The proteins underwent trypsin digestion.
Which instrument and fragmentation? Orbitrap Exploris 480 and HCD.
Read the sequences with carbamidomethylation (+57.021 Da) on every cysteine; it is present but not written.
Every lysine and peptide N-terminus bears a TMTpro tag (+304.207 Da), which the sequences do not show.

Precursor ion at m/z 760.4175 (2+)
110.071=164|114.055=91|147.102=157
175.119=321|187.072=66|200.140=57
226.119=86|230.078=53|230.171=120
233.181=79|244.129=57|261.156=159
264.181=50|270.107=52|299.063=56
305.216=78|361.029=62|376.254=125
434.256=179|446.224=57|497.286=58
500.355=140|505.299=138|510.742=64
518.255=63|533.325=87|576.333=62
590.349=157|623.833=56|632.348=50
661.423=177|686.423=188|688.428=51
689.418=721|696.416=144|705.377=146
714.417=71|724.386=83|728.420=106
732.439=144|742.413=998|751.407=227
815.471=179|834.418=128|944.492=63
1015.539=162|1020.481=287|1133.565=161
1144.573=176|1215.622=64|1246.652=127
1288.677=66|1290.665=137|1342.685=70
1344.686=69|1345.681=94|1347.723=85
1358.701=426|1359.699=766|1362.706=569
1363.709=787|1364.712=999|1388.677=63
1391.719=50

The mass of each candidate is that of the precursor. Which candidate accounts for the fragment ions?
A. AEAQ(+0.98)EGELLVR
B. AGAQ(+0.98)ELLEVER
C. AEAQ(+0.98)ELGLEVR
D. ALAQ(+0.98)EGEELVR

Pick A, AEAQ(+0.98)EGELLVR. b and y ions matched to peaks: 15 for A, 4 for B, 13 for C and 7 for D.

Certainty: confident
Identified fragments: 175.119: y1 | 1020.481: b7 | 751.407: prec-H2O++ | 686.423: y6 | 815.471: y7 | 1144.573: y10 | 1015.539: y9 | 1133.565: b8 | 705.377: b4 | 500.355: y4 | 505.299: b2 | 834.418: b5 | 1246.652: b9 | 376.254: b1 | 305.216: tag ion | 944.492: y8 | 576.333: b3